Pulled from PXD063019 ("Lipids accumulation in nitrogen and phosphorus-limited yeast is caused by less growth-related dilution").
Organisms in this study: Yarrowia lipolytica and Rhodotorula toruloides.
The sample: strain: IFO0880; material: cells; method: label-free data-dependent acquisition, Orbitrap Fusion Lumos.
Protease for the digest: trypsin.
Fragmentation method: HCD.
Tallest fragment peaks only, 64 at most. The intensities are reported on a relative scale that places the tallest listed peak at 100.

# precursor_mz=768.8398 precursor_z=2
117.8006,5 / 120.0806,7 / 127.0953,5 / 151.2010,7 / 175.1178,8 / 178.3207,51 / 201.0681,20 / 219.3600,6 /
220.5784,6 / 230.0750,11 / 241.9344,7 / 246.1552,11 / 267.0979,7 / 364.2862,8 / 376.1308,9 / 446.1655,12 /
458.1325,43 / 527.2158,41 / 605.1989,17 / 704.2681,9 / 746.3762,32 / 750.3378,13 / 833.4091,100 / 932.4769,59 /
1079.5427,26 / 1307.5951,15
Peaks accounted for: immonium F at 120.0806 | y_1 at 175.1178 | b_2 at 230.0750 | y_2 at 246.1552 | int(C(+125.05)F) at 376.1308 | b_3 at 458.1325 | b_4 at 605.1989 | b_5 at 704.2681 | y_8 at 746.3762 | y_9 at 833.4091 | y_10 at 932.4769 | y_11 at 1079.5427 | y_12 at 1307.5951
Assignment: NDC(+125.05)FVSGDATGVAR - 99%
Molecular formula: C63H97N19O24S | Calculated monoisotopic mass: 1535.6675 Da | Matched intensity: 65% | Protein: Elongator complex protein 2 (AAT19DRAFT_14918, A0A2T0A963) | Residues: 81-94 | Organism: Rhodotorula toruloides | Neutral mass: 1535.665 Da | Residues whose order the peaks leave open: N1-D2, G7-V12